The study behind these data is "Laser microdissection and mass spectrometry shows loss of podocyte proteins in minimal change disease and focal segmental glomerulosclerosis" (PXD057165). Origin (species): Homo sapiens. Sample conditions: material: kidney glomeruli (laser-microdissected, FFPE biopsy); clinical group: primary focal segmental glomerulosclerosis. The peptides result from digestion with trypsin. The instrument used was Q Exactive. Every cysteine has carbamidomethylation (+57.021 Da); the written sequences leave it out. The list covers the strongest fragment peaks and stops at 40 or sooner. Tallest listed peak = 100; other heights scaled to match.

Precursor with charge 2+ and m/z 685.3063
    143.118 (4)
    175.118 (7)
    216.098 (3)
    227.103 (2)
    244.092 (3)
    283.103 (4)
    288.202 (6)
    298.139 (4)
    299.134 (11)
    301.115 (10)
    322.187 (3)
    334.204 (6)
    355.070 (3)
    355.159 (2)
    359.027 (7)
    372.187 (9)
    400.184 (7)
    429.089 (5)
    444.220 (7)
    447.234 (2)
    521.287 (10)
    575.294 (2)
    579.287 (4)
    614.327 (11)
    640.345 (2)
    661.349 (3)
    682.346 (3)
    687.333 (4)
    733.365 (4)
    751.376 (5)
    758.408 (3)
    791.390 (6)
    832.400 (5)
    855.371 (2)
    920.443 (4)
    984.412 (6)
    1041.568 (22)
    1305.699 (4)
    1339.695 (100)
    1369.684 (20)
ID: GISQEQ[Deamidated]M[Oxidation]QEFR (75%)
Measured neutral mass: 1368.598 Da
Peak identities: a2 (143.118), y1 (175.118), y2 (322.187), y5-NH3++ (355.159), y4 (579.287), y6 (855.371), y7 (984.412)